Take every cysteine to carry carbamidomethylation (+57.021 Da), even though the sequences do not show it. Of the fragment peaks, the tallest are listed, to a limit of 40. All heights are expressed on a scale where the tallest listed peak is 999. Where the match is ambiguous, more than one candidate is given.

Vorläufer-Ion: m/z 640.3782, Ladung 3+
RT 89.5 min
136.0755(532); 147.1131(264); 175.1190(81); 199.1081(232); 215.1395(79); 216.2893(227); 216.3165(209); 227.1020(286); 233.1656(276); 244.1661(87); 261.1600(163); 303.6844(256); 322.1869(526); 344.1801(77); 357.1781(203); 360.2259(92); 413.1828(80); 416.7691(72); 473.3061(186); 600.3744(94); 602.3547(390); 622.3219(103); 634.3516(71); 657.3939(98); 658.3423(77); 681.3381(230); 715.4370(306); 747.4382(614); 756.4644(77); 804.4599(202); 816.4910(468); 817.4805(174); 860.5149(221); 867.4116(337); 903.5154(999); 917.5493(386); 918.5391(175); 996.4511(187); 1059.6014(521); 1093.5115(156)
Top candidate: KKTELFIGVSTLENLVK
Confidence: very strong
Formula: C88H151N21O26
Calculated mass: 1918.1139 Da
Matched intensity: 53%
Bond coverage: 10 of 16
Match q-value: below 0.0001
Taxon: Streptococcus mutans
Fragment annotation:
147.1131	y1
215.1395	internal TL
233.1656	internal LF-CO
261.1600	internal LF
344.1801	internal TEL
357.1781	internal LEN
473.3061	y4
600.3744	b5
602.3547	y5
715.4370	y6
747.4382	b6
816.4910	y7
860.5149	b7
903.5154	y8
917.5493	b8
1059.6014	y10

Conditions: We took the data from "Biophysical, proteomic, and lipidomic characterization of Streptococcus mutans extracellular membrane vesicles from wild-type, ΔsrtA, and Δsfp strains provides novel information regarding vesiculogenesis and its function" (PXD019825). Species sampled: Streptococcus mutans serotype C. Digestion was done with trypsin. Recorded on Q Exactive HF.